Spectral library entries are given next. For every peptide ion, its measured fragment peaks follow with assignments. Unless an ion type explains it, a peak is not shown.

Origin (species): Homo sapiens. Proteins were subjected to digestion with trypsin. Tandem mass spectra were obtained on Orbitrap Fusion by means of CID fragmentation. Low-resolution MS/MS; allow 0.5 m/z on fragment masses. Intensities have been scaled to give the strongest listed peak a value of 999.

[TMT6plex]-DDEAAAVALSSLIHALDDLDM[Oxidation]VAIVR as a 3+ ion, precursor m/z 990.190
387.35=184 y(3)
451.20=315 b(7)^2
486.78=700 b(8)^2
543.28=659 b(9)^2
704.42=207 y(6)
742.55=256 y(13)^2
802.37=501 b(6)
811.98=809 b(14)^2
847.60=999 b(15)^2
901.43=216 b(7)
904.16=647 b(16)^2
932.61=273 y(8)
961.61=842 b(17)^2
972.58=803 b(8)
973.54=291 b(8) 13C
1019.26=718 b(18)^2
1047.56=386 y(9)
1048.63=167 y(9) 13C
1085.57=195 b(9)
1132.95=290 b(20)^2
1162.60=487 y(10)
1163.74=235 y(10) 13C
1275.67=453 y(11)
1276.59=346 y(11) 13C
1291.77=217 b(23)^2
1346.80=500 y(12)
1347.88=428 y(12) 13C
1483.77=412 y(13)
1484.77=232 y(13) 13C
1485.89=610 b(13)
1486.77=226 b(13) 13C
Confidence: near certain

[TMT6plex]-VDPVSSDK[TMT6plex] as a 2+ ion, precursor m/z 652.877
301.20=45 a(1)
329.19=102 b(1)
359.19=27 y(1)-NH3
376.23=303 y(1)
444.21=999 b(2)
445.20=149 b(2) 13C
473.31=49 y(2)-H2O
578.34=31 y(3)
640.41=43 b(4)
643.89=125 parent-H2O^2
665.29=81 y(4)
814.46=29 b(6)
843.42=39 y(6)-H2O
861.50=819 y(6)
862.48=242 y(6) 13C
929.43=209 b(7)
930.50=76 b(7) 13C
976.49=83 y(7)
Confidence: near certain

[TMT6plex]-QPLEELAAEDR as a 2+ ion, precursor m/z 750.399
290.11=189 y(2)
330.31=189 a(1)
358.24=653 b(1)
359.26=119 b(1) 13C
674.31=285 y(6)
697.54=193 b(4)
698.51=114 b(4) 13C
741.67=349 parent-H2O^2
803.42=156 y(7)
826.56=226 b(5)
939.56=148 b(6)
1010.65=126 b(7)
1011.61=91 b(7) 13C
1142.57=999 y(10)
1210.70=192 b(9)
1211.64=116 b(9) 13C
1325.70=267 b(10)
Confidence: near certain

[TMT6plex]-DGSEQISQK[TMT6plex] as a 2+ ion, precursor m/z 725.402
345.07=463 b(1)
376.29=423 y(1)
504.34=177 y(2)
591.38=645 y(3)
618.23=293 b(4)
704.47=286 y(4)
716.65=999 parent-H2O^2
746.31=405 b(5)
831.46=138 a(6)
832.58=178 y(5)
859.48=353 b(6)
860.37=121 b(6) 13C
946.45=170 b(7)
1074.55=126 b(8)
1105.61=271 y(8)
1106.61=148 y(8) 13C
Confidence: near certain

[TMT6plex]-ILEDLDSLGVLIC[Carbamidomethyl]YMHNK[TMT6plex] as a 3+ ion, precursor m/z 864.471
376.30=384 y(1)
490.44=473 y(2)
585.51=161 b(3)
593.50=999 b(9)^2
627.41=604 y(3)
643.07=497 b(10)^2
654.37=420 y(8)^2
699.51=300 b(11)^2
700.35=437 b(4)
701.32=188 b(4) 13C
756.06=236 b(12)^2
758.42=509 y(4)
832.38=381 y(12)^2
921.44=355 y(5)
922.48=157 y(5) 13C
928.38=360 b(6)
929.58=155 b(6) 13C
946.63=546 y(14)^2
1051.71=500 b(16)^2
1081.51=470 y(6)
1108.79=327 b(17)^2
1125.06=569 y(17)^2
1185.67=496 b(9)
1186.84=300 b(9) 13C
1284.74=246 b(10)
1285.65=188 b(10) 13C
1307.61=181 y(8)
1510.94=239 b(12)
Confidence: near certain